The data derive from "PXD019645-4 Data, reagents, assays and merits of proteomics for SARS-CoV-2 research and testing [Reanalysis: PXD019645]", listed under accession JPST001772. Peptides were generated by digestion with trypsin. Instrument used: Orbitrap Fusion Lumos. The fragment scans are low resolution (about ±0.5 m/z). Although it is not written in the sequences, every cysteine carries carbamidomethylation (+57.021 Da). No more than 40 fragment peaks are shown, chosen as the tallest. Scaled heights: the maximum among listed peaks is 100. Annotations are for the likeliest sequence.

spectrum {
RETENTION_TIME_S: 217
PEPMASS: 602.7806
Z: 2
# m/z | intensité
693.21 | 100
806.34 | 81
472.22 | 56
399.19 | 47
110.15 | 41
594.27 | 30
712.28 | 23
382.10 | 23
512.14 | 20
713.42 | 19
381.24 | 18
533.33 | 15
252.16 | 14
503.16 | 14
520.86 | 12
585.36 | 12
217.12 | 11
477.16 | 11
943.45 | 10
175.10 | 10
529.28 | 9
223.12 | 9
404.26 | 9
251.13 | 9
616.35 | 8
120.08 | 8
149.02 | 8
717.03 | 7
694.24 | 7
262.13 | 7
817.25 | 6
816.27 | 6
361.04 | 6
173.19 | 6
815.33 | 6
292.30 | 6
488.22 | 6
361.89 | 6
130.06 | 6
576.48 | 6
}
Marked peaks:
m/z 175.10: y1
m/z 404.26: y3
m/z 533.33: y4
m/z 693.21: y5
m/z 806.34: y6
m/z 943.45: y7
m/z 472.22: y7^2
m/z 529.28: y8^2
m/z 262.13: b2
m/z 399.19: b3
m/z 512.14: b4
m/z 381.24: b3-H2O
m/z 382.10: b3-NH3
m/z 110.15: imm H
m/z 694.24: y5 M+1
Best candidate: FNHICEQTR
Probability: 99%
Elemental formula: C50H77N17O16S; Theoretical neutral mass: 1203.5455 Da; Mass error: +1.0 ppm; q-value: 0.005; Stretches of unproven order: Q7-T8